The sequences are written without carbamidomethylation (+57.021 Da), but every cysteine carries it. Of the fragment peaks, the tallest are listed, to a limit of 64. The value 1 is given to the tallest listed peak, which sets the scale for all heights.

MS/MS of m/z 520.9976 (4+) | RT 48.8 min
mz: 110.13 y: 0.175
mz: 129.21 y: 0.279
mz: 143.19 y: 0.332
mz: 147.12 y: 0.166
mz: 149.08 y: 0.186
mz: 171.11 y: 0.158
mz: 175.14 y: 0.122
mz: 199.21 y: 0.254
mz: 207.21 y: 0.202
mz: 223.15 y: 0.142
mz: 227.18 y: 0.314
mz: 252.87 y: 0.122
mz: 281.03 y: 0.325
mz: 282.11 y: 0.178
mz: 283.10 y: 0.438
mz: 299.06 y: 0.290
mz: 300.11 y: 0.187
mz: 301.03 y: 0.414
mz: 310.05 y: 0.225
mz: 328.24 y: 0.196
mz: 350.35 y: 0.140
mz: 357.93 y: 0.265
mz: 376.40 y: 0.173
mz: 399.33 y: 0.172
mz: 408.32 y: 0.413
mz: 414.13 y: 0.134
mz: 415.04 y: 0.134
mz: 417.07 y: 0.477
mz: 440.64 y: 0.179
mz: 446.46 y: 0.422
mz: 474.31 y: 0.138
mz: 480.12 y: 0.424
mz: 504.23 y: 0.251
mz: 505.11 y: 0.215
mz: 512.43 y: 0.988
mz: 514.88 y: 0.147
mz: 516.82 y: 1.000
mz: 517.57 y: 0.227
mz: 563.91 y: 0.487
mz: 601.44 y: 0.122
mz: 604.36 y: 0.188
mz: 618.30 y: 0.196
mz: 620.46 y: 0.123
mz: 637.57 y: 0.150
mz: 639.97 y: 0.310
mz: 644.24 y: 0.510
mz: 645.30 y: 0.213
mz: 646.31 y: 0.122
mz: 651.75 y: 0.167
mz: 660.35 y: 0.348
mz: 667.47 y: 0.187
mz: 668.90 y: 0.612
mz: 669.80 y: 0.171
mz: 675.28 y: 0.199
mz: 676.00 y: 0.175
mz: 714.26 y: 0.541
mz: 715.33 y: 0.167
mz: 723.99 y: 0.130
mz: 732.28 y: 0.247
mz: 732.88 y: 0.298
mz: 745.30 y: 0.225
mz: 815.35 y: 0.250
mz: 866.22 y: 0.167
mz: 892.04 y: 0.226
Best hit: KGLDDDTPLHDAANNGHYK - 99%
Calculated mass: 2079.9610 Da | Intensity explained: 44% | Cleavages seen: 13 of 18 | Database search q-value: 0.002 | Protein match: Ankyrin repeat domain-containing protein 11 (Ankrd11, E9Q4F7) | Protein positions: 230-248 | Species: Mus musculus | Measured neutral mass: 2079.961 Da | Specificity: one end was not made by the enzyme
Ion assignments: {"y1": 147.12, "y2": 310.05, "y4": 504.23, "y5": 618.30, "y6": 732.28, "y10(2+)": 563.91, "y10(3+)": 376.40, "y11(2+)": 620.46, "y12(2+)": 668.90, "y12(3+)": 446.46, "y13(3+)": 480.12, "y16(2+)": 892.04, "b3": 299.06, "b4": 414.13, "b6": 644.24, "b7": 745.30, "b11(2+)": 604.36, "b12(2+)": 639.97, "b13(2+)": 675.28, "y6-H2O": 714.26, "prec-H2O(4+)": 516.82, "Imm-H": 110.13, "b6 iso1": 645.30, "y6-H2O iso1": 715.33}

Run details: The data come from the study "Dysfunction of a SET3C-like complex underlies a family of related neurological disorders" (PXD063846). Source organism: Mus musculus. Sample details: material: cells; treatment: bait: wild-type EGFP-ANKRD11. Peptides were produced with trypsin as the protease. These are HCD spectra. Fragment tolerance: 0.5 m/z.